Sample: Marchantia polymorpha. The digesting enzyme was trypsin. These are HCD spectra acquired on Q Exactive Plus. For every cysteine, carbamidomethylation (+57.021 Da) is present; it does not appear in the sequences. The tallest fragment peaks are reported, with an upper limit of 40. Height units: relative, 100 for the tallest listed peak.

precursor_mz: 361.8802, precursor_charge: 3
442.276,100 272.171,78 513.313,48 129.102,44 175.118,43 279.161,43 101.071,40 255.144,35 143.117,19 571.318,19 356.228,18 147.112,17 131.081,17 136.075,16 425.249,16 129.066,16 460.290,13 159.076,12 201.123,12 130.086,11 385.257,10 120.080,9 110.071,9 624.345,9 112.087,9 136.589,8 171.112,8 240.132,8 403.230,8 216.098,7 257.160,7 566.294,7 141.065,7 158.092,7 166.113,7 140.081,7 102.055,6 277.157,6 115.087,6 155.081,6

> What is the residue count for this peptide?
It contains 10 residues.

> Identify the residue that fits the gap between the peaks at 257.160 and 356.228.
Taking the difference yields 99.068, in agreement with valine (V), residue mass 99.068.

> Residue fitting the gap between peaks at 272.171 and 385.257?
It works out to 113.086, which fits leucine or isoleucine (L/I) (residue mass 113.084).

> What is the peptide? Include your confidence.
KQVSQAGLPR (0.99)

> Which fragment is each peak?
y4 442.276, y2 272.171, y5 513.313, y1 175.118, imm. Q 101.071, y2-NH3 255.144, internal GL-CO 143.117, b5 571.318, b3 356.228, b4-H2O 425.249, internal AG 129.066, y3 385.257, b2-H2O^2 120.080, b6-H2O 624.345, imm. R-NH3 112.087, y2^2 136.589, internal GL 171.112, b2-NH3 240.132, internal SQ 216.098, b2 257.160, y1-NH3 158.092, b5-H2O^2 277.157

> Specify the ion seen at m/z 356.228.
m/z 356.228 = b3; the first 3 residues (KQV), charge 1+.

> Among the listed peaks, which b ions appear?
b2, b3 and b5.

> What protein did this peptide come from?
Photosystem I reaction center subunit V, chloroplastic (AXG93_698s1270, A0A176VEM1), residues 146 to 155; it is shared, with other genes numbering 1.

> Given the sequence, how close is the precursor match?
m/z calculated: 361.8805. Resulting error: -0.8 ppm.